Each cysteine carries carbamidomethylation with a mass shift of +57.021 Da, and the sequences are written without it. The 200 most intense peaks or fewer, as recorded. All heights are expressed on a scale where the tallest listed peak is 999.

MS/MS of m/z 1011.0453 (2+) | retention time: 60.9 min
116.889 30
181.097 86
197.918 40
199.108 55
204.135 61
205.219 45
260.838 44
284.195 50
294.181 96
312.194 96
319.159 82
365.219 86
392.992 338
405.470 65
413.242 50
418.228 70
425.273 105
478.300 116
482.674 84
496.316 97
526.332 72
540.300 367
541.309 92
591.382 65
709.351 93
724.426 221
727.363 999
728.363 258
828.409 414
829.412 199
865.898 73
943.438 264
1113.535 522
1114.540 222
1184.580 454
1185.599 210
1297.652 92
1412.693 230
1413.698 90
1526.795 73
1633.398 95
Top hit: LAPTILDIAGLDTPPDVDGK (confidence 0.99)
Elemental formula: C90H149N21O31
Mass error: +1.6 ppm
Share of listed intensity explained: 82%
Bonds covered: 11 of 19
Taxon: Homo sapiens
Precursor neutral mass: 2020.076 Da
Order taken from the database: L1-I5, G10-L11, P14-D16, G19-K20
Labelled peaks: y2 = 204.14 | y3 = 319.16 | y4 = 418.23 | y7 = 727.36 | y8 = 828.41 | y9 = 943.44 | y11 = 1113.54 | y12 = 1184.58 | y13 = 1297.65 | y14 = 1412.69 | b5 = 496.32 | b7 = 724.43 | y7-H2O = 709.35 | b4-H2O = 365.22 | b5-H2O = 478.30 | b6-H2O = 591.38 | int(PT-H2O) = 181.10 | int(PT) = 199.11 | int(PTI-H2O) = 294.18 | int(PTI) = 312.19 | int(LDIA) = 413.24 | int(PTIL) = 425.27 | int(PTILD) = 540.30 | int(PTILD) 13C = 541.31 | y7 13C = 728.36 | y8 13C = 829.41 | y11 13C = 1114.54 | y14 13C = 1413.70

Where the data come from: Species sampled: Homo sapiens. These are HCD spectra.